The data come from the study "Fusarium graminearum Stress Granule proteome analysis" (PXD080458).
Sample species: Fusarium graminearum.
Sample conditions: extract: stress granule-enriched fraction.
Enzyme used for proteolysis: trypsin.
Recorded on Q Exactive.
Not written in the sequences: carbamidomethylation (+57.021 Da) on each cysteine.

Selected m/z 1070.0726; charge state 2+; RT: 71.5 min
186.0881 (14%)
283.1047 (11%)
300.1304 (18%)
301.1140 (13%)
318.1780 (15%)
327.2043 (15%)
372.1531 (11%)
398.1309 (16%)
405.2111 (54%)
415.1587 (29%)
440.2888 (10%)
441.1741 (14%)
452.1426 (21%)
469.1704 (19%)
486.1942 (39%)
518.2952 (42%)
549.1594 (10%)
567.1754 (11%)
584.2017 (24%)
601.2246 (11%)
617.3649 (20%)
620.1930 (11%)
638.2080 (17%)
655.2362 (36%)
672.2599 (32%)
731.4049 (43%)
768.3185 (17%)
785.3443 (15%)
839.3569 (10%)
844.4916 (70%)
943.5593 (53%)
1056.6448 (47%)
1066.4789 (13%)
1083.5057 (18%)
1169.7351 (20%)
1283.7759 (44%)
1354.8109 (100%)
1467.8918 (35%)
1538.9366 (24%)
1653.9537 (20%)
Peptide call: DANNADAIANLLVLNVISGNK [secure]
Mods: none
Elemental formula: C91H155N27O32
Monoisotopic mass: 2138.1331 Da
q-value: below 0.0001
Species: Gibberella zeae
Order not fixed by the main ion series: D1-N3, G19-K21
Peak annotations:
- y13, 1354.8109
- y8, 844.4916
- y4, 405.2111
- y9, 943.5593
- y10, 1056.6448
- y12, 1283.7759
- y7, 731.4049
- y5, 518.2952
- b5, 486.1942
- b7-NH3, 655.2362
- y14, 1467.8918
- b7, 672.2599
- b4, 415.1587
- b6-NH3, 584.2017
- y15, 1538.9366
- y11, 1169.7351
- y16, 1653.9537
- y6, 617.3649
- b5-NH3, 469.1704
- b11, 1083.5057
- int(ANN), 300.1304
- b8-NH3, 768.3185
- b4-NH3, 398.1309
- int(VLN), 327.2043
- b8, 785.3443
- y3, 318.1780
- int(AN), 186.0881
- b3, 301.1140
- b11-NH3, 1066.4789
- int(NADA), 372.1531
- b6, 601.2246
- b3-H2O, 283.1047
- int(NLLV), 440.2888
- b9-NH3, 839.3569